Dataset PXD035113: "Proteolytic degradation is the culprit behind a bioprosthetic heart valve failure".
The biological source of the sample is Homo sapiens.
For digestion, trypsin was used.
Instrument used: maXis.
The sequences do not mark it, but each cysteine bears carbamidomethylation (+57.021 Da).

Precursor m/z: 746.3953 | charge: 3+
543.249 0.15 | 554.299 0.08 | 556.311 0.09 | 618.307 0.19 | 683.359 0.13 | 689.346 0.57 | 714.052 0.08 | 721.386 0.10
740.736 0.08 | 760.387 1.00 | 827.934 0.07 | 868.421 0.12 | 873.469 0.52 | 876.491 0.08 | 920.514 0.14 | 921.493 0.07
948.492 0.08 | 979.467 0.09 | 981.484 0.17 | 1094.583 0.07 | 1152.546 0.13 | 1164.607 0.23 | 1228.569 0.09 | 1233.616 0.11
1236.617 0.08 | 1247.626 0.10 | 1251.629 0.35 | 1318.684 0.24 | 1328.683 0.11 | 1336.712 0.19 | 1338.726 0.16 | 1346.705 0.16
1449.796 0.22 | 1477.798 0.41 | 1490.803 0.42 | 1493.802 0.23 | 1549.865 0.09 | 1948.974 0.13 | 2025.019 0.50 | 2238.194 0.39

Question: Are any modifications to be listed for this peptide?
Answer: No reportable modification.

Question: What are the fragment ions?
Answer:
* 760.387 = y(8)
* 689.346 = y(7)
* 873.469 = y(9)
* 2025.019 = y(19)
* 1477.798 = b(13)
* 1251.629 = b(11)
* 1164.607 = b(10)
* 1449.796 = a(13)
* 618.307 = y(6)
* 1346.705 = b(12)-18
* 920.514 = b(8)
* 1948.974 = b(18)
* 1233.616 = b(11)-18
* 721.386 = b(6)
* 948.492 = y(18)^2

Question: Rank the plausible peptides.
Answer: VLEELHKAEDSLLAAEEAAAK
Est. probability: 99%